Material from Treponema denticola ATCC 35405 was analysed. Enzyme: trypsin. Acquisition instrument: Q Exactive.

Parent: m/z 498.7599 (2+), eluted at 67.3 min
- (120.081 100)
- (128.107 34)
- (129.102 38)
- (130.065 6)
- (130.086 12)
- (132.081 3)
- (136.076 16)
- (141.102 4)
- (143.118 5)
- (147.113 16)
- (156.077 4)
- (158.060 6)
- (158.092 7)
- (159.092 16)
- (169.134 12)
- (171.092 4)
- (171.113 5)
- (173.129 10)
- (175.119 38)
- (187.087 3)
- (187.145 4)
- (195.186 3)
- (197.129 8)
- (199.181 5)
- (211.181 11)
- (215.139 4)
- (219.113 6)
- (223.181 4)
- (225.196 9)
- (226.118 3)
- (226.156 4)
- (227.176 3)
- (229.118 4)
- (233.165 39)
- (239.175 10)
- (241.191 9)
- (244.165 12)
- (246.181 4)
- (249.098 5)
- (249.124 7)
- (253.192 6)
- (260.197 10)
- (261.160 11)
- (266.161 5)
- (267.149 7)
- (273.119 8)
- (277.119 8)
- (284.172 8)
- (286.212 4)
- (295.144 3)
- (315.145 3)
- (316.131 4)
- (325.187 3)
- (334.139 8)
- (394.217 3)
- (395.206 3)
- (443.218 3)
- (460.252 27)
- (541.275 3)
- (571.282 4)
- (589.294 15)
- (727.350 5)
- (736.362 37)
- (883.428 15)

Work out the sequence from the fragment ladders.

With m/z 498.7599 and charge 2+, the precursor has a neutral mass of 995.505 Da.

The y series goes from the C-terminus, and its starting value is water plus a proton (19.018):
y1 175.119: +156.101 = R
y(n) 460.252: +285.133 = a mass that would fit E + R, or V + W
y(n) 589.294: +129.042 = E
y(n) 736.362: +147.068 = F
y(n) 883.428: +147.066 = F
Difference between MH+ and the last y ion: 113.08 = L/I

Result: LFFE{285.133}R, incomplete where a mass is shown. I and L are not distinguished.

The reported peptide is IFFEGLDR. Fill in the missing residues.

The gap of 285.133 is GLD, calculated 285.132.
Peptide mass: 995.508 Da (calculated).

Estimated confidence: 99%
Peak identities: 120.08 -> imm F, 143.12 -> int GL-CO, 158.09 -> y1-NH3, 171.11 -> int GL, 175.12 -> y1, 229.12 -> int LD, 233.17 -> a2, 249.12 -> int FE-CO, 261.16 -> b2, 267.15 -> int FF-CO, 273.12 -> y2-NH3, 277.12 -> int FE, 295.14 -> int FF, 316.13 -> int FEG-H2O, 334.14 -> int FEG, 460.25 -> y4, 571.28 -> y5-H2O, 589.29 -> y5, 736.36 -> y6, 883.43 -> y7